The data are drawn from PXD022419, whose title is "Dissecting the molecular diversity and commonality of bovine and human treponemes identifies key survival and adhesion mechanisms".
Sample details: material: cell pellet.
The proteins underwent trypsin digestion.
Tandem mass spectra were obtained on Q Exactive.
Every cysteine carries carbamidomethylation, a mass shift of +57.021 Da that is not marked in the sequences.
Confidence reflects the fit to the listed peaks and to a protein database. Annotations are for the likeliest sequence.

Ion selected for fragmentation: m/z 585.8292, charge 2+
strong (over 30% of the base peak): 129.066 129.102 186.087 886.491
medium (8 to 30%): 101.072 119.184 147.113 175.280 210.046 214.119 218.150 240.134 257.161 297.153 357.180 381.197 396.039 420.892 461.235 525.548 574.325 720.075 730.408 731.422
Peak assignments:
y1 +K: 147.113
y2 +A: 218.150
y4 +NE: 461.235
y7 +GVI: 730.408
y9 +GV: 886.491
b2 +AG: 129.066
b3 +G: 186.087
y1-H2O: 129.102
a2: 101.072
GGV internal: 214.119
Proposed peptide: AGGVGVGVINEAK - almost certain, 99%
Calculated mass: 1169.6404 Da
Error: +2.9 ppm
Precursor neutral mass: 1169.644 Da
Specificity: one end was not made by the enzyme
Residues whose order the peaks leave open: A1-G2, G5-V6, G7-I9, N10-E11